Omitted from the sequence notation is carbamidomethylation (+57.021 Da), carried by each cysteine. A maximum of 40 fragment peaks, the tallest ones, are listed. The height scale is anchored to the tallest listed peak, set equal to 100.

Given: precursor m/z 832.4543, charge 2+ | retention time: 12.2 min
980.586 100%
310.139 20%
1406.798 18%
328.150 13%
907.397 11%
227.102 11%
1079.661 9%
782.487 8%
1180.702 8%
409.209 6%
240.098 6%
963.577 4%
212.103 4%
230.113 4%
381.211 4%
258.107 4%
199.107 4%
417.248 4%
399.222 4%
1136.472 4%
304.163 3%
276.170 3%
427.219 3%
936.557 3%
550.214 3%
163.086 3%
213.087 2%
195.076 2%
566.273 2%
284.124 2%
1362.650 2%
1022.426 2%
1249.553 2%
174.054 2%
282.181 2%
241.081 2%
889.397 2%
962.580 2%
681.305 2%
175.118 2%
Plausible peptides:
* QEPETVPTPALLNVR | 0.90
Mass error: -0.0 ppm
Intensity explained: 75%
Precursor neutral mass: 1662.894 Da
Residues the ladder does not order: Q1-E2, P3-E4, P7-T8, P9-V14
Interpreted peaks:
  980.586 y9
  310.139 internal PET-H2O
  1406.798 y13
  328.150 internal PET
  227.102 internal EP
  1079.661 y10
  782.487 y7
  1180.702 y11
  240.098 b2-H2O
  230.113 a2
  258.107 b2
  199.107 internal PT
  399.222 internal TVPT
  427.219 internal PETV
  282.181 internal PAL
  241.081 b2-NH3
  962.580 y9-H2O
  175.118 y1

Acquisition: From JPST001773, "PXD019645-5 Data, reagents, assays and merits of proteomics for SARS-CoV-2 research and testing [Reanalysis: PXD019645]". Deep-scale proteomes of cell line models used in SARS-CoV-2 research (Calu-3, Caco-2, ACE2-transfected A549, Vero E6) and proteome changes upon viral infection of Vero E6 cells, reanalysed here. Protease used: trypsin. Spectra were acquired on Orbitrap Fusion Lumos.